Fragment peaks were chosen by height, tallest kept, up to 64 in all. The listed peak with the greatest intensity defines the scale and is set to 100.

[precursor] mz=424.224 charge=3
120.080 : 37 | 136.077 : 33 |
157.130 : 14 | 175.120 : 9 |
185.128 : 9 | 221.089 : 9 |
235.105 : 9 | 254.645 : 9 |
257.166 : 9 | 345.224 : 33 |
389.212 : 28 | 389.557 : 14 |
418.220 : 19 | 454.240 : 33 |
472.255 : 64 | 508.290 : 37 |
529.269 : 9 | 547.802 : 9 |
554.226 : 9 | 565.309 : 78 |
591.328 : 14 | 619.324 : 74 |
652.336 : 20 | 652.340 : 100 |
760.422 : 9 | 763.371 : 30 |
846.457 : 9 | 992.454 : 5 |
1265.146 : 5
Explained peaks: y1 +R (175.12); y3 +AV (345.22); y4 +Y (508.29); y4++ (254.65); y5 +G (565.31); y6 +S (652.34); b4 (472.26); b5 +F (619.32); b7 +SG (763.37); b2-NH3++ (120.08); b4-H2O (454.24); a5 (591.33); precursor-H2O+++ (418.22); immonium Y (136.08)
Likeliest peptide: RVESFSGYAVR, 0.99
Molecular formula: C56H87N17O17
Theoretical neutral mass: 1269.6466 Da
Intensity explained: 77%
Backbone bonds with an ion: 6 of 10
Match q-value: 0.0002

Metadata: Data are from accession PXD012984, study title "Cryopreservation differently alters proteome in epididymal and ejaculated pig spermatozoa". The sample was sourced from Sus scrofa domesticus. Sample conditions: material: spermatozoa. Proteins were subjected to digestion with trypsin. Instrument for these spectra: TripleTOF 5600.